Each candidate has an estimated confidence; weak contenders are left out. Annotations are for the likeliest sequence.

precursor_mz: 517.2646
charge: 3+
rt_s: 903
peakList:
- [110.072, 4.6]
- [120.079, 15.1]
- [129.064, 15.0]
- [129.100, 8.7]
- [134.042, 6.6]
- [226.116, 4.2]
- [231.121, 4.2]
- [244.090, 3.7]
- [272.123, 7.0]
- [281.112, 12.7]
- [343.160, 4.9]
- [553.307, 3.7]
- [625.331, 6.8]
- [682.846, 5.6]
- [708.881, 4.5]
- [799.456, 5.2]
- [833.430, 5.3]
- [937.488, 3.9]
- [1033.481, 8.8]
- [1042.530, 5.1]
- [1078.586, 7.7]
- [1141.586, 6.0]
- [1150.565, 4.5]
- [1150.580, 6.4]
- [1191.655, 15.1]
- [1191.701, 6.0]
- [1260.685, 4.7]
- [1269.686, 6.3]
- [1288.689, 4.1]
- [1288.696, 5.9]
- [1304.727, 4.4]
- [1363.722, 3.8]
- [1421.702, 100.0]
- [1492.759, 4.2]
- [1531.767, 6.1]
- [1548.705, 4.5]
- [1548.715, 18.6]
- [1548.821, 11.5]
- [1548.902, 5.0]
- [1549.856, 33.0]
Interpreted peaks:
* 134.042 = y1+ +D
* 281.112 = y2+ +F
* 833.430 = y7+
* 1150.580 = y10+ +AFV
* 625.331 = y11++ +V
* 682.846 = y12++ +D
* 1421.702 = y13+ +G
* 1492.759 = y14+ +A
* 129.064 = b2+ +GA
* 1269.686 = b13+
* 708.881 = b14++ +F
* 244.090 = AGD internal
* 272.123 = GDV internal
* 343.160 = AGDV internal
* 110.072 = Imm-H
* 120.079 = Imm-F
Suggested sequence: GAGDVAFVKHSTVFD (almost certain)
Modifications: none | Chemical formula: C70H104N18O22 | Mass error: +9.5 ppm | Matched intensity: 53% | Bonds covered: 8 of 14 | Source protein: Serotransferrin (TF, Q29443) | Residues: 221-235 | Organism: Bos taurus | Order not fixed by the main ion series: A6-V8, K9-V13

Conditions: This one is from Homo sapiens. Sample details: run type: fraction series; strain: IHW09061; material: HLA-homozygous B lymphoblastoid cells; medium: RPMI with 15% fetal bovine serum and sodium pyruvate; extract: HLA-DQ-bound peptides (SPVL3 antibody affinity eluate); fraction: RP-HPLC fraction 21. Protease: none. Acquisition instrument: TripleTOF 5600.